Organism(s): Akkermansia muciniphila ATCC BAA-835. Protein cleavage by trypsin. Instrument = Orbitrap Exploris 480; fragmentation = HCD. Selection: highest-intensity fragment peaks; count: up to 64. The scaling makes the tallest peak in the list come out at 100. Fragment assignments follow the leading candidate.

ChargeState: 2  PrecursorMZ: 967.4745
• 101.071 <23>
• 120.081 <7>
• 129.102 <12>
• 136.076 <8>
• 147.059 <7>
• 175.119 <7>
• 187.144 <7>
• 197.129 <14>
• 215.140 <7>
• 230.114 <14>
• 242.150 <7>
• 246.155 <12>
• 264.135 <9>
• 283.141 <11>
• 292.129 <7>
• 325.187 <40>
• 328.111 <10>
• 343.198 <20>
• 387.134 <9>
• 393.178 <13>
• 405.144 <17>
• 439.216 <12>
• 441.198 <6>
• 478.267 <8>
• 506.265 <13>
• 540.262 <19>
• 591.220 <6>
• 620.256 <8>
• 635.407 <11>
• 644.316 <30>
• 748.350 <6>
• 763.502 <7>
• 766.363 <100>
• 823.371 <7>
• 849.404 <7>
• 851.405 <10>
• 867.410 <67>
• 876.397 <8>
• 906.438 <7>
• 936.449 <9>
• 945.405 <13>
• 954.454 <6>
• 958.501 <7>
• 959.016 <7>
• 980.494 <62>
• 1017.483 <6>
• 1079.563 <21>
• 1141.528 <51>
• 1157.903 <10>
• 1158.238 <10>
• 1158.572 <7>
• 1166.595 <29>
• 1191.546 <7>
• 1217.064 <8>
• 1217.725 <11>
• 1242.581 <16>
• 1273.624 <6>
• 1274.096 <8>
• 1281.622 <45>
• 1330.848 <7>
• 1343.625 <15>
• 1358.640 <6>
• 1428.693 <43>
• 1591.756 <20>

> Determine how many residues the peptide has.
Residues: 16.

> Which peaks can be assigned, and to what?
{"101.071": "immonium Q", "120.081": "immonium F", "129.102": "y1-H2O", "136.076": "immonium Y", "187.144": "a2", "197.129": "b2-H2O", "215.140": "b2", "230.114": "TQ internal", "264.135": "QY-CO internal", "292.129": "QY internal", "325.187": "b3-H2O", "343.198": "b3", "393.178": "TQY internal", "439.216": "y3", "478.267": "a4", "506.265": "b4", "540.262": "y4", "620.256": "PETYE internal", "748.350": "y6-H2O", "766.363": "y6", "849.404": "y7-H2O", "851.405": "y14-H2O++", "867.410": "y7", "936.449": "b8-H2O", "954.454": "b8", "980.494": "y8", "1079.563": "y9", "1166.595": "y10", "1281.622": "y11", "1428.693": "y12", "1591.756": "y13"}

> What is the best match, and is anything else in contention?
{"ITQYFDSVITPETYEK": "confident"}

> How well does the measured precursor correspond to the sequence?
Calculated m/z: 967.4751; error: -0.6 ppm.